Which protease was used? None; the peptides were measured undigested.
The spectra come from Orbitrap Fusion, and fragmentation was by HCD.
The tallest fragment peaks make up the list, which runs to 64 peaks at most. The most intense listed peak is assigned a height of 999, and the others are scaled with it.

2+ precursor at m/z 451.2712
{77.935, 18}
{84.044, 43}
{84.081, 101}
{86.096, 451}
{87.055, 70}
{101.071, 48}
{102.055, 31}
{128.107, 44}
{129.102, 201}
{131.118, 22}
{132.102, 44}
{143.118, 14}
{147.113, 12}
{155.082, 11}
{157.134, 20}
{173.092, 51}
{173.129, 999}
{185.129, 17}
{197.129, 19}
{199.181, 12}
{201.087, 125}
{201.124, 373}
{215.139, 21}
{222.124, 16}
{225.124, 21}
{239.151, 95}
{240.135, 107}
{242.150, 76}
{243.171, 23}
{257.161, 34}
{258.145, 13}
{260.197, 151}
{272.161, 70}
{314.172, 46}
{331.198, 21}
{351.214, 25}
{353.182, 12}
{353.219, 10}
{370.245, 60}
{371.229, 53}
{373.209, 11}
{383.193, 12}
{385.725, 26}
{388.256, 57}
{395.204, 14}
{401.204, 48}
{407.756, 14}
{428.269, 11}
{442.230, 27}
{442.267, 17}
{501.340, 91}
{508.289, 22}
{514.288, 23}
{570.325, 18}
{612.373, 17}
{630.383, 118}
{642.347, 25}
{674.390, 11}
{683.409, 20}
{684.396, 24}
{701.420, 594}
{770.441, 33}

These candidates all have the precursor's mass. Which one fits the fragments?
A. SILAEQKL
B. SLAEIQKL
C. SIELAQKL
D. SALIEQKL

Candidate B. Compare the matched b and y ions: 11 for A, 15 for B, 11 for C and 10 for D.

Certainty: almost certain, 99%
Fragment matches:
- 132.102: y1
- 260.197: y2
- 388.256: y3
- 501.340: y4
- 630.383: y5
- 701.420: y6
- 351.214: y6++
- 407.756: y7++
- 201.124: b2
- 272.161: b3
- 401.204: b4
- 514.288: b5
- 642.347: b6
- 770.441: b7
- 385.725: b7++
- 243.171: y2-NH3
- 370.245: y3-H2O
- 371.229: y3-NH3
- 612.373: y5-H2O
- 683.409: y6-H2O
- 684.396: y6-NH3
- 383.193: b4-H2O
- 173.129: a2
- 373.209: a4
- 442.267: precursor-H2O++
- 157.134: internal LA-CO
- 173.092: internal AE-CO
- 185.129: internal LA
- 201.087: internal AE
- 242.150: internal IQ
- 257.161: internal QK
- 314.172: internal LAE
- 442.230: internal AEIQ
- 84.044: immonium E-H2O
- 84.081: immonium K-NH3
- 86.096: immonium L/I
- 101.071: immonium Q
- 102.055: immonium E